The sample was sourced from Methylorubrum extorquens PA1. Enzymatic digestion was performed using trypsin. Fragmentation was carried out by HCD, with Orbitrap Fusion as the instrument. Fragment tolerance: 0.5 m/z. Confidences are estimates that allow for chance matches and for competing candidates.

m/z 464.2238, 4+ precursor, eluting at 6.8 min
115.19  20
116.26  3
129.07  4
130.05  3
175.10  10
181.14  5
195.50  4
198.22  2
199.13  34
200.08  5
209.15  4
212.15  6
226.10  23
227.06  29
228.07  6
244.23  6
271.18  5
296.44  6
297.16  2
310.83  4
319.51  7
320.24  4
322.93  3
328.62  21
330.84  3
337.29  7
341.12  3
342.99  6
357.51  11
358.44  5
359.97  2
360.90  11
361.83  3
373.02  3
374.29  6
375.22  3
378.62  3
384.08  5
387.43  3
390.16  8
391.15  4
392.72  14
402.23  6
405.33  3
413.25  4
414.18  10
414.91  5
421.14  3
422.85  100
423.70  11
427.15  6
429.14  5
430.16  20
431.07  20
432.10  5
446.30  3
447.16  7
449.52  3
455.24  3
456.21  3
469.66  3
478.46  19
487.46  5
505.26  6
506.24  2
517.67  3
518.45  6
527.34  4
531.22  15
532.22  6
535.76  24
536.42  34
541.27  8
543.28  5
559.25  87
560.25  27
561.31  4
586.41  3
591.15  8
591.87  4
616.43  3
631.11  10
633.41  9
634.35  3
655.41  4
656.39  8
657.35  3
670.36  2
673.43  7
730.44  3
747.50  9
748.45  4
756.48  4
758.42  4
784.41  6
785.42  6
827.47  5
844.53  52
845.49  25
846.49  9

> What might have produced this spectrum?
1) SRGEEPQPEPNQDSKR | confident

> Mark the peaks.
- 175.10: y1
- 226.10: b2-H2O
- 227.06: b2-NH3
- 244.23: b2
- 328.62: b6^2+
- 357.51: y9^3+
- 390.16: y3
- 392.72: b7^2+
- 422.85: y7^2+
- 430.16: b4
- 478.46: y8-H2O^2+
- 505.26: y4
- 506.24: y4 13C
- 531.22: a5
- 535.76: y9^2+
- 541.27: b5-H2O
- 559.25: b5
- 560.25: b5 13C
- 633.41: y5
- 634.35: y5 13C
- 656.39: b6
- 657.35: b6 13C
- 747.50: y6
- 748.45: y6 13C
- 784.41: b7
- 844.53: y7
- 845.49: y7 13C